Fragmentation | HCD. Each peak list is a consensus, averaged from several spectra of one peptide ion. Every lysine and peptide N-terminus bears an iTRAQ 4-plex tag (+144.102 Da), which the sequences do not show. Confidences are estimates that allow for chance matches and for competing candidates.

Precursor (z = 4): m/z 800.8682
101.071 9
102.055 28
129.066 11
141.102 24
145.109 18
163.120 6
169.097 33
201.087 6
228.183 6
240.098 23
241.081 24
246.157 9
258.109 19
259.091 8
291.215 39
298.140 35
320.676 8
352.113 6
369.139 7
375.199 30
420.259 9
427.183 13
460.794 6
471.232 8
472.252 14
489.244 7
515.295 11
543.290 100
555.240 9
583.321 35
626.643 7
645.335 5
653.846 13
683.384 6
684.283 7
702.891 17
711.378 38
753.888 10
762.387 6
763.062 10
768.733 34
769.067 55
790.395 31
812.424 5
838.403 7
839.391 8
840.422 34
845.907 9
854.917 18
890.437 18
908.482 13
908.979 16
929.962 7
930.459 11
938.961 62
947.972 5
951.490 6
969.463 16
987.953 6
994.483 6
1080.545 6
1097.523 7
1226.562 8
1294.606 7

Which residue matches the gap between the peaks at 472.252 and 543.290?
Measured gap 71.038 versus residue mass 71.037: a match to alanine (A).

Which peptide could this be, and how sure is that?
1) TEPAPAEEQEPAEGTDQARLS[Phospho]ADYEK | 99%

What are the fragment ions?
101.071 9 imm(Q)
102.055 28 imm(E)
129.066 11 none
141.102 24 PA-CO internal
145.109 18 cleaved tag
163.120 6 none
169.097 33 PA internal
201.087 6 AE internal
228.183 6 none
240.098 23 EQ-H2O internal
241.081 24 EE-H2O internal
246.157 9 b1
258.109 19 EQ internal
259.091 8 EE internal
291.215 39 y1
298.140 35 EPA internal
320.676 8 none
352.113 6 none
369.139 7 none
375.199 30 b2
420.259 9 y2
427.183 13 PAEE internal
460.794 6 none
471.232 8 DQAR internal
472.252 14 b3
489.244 7 none
515.295 11 a4
543.290 100 b4
555.240 9 PAEEQ internal
583.321 35 y3
626.643 7 none
645.335 5 none
653.846 13 y10-H3PO4^2
683.384 6 a6
684.283 7 PAEEQE internal
702.891 17 none
711.378 38 b6
753.888 10 none
762.387 6 none
763.062 10 none
768.733 34 none
769.067 55 none
790.395 31 y13-H3PO4^2
812.424 5 a7
838.403 7 y6-H3PO4
839.391 8 y13^2
840.422 34 b7
845.907 9 none
854.917 18 y14-H3PO4^2
890.437 18 y15-H3PO4^2
908.482 13 none
908.979 16 none
929.962 7 none
930.459 11 none
938.961 62 y16-H3PO4^2
947.972 5 none
951.490 6 none
969.463 16 b8
987.953 6 y16^2
994.483 6 none
1080.545 6 none
1097.523 7 b9
1226.562 8 b10
1294.606 7 none